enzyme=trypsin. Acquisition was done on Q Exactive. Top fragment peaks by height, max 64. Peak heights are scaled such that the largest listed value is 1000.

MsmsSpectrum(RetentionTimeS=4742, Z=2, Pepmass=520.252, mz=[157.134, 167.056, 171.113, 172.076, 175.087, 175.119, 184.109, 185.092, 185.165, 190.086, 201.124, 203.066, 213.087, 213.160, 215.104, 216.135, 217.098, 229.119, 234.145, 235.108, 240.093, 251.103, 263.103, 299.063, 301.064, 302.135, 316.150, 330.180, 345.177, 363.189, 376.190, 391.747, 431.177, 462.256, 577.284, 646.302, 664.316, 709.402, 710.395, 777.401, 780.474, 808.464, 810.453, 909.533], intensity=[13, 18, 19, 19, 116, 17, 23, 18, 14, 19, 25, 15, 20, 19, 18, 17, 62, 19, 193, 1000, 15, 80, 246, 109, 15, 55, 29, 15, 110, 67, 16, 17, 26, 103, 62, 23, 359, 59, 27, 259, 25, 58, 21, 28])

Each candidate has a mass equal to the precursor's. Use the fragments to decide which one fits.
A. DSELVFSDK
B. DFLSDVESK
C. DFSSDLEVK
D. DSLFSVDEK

The answer is B.

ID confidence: 0.99
Ion assignments: a2 235.108 | y6 664.316 | y7 777.401 | b2 263.103 | y2 234.145 | y3-H2O 345.177 | y4 462.256 | y3 363.189 | y5 577.284 | int SDV 302.135 | int LSD 316.150 | int SDVE 431.177 | int LS 201.124 | y6-H2O 646.302 | int VE 229.119 | int DV 215.104 | y2-H2O 216.135 | b3 376.190 | int SD 203.066